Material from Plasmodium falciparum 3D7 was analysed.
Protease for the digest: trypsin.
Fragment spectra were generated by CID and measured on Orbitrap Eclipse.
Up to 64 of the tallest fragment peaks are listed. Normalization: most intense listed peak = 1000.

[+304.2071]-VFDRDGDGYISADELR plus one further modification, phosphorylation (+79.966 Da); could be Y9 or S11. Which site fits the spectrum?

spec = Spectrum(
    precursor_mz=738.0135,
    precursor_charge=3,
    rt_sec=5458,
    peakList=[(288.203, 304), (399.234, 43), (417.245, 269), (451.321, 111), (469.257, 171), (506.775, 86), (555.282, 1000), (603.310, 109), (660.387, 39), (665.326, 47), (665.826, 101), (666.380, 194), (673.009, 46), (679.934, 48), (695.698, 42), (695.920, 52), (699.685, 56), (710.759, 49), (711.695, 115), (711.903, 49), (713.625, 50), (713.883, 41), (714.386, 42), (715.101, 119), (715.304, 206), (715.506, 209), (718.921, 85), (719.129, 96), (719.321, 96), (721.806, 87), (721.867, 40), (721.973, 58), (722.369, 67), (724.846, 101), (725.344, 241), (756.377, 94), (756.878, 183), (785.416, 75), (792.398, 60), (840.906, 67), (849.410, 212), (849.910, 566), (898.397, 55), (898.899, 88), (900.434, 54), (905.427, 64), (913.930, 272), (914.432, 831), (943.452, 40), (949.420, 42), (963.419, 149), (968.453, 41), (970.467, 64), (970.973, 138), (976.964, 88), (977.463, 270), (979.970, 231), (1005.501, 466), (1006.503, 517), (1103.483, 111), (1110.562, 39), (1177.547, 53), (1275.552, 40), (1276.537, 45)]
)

Site: S11. Peptide: [+304.2071]-VFDRDGDGYIS[+79.9663]ADELR. The modification must be on S11, not on Y9, to fit b9++ at 665.326 and b10++ at 721.867.

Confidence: very high
Annotated peaks:
* 288.20 = y2 +LR
* 417.25 = y3 +E
* 603.31 = y5 +AD
* 1103.48 = y9
* 666.38 = b3 +[+304.2071]-VFD
* 469.26 = b5++ +RD
* 555.28 = b7++ +GD
* 665.33 = b9++ +GY
* 721.87 = b10++ +I
* 898.40 = b13++ +S[+79.9663]AD
* 399.23 = y3-H2O
* 785.42 = y7-H3PO4
* 1005.50 = y9-H3PO4
* 1177.55 = y11-H3PO4
* 724.85 = y13-H3PO4++
* 756.38 = b11-H3PO4++
* 849.41 = b13-H3PO4++
* 913.93 = b14-H3PO4++
* 970.47 = b15-H3PO4++
* 722.37 = b10++ 13C
* 898.90 = b13++ 13C
* 970.97 = b15-H3PO4++ 13C
* 1006.50 = y9-H3PO4 13C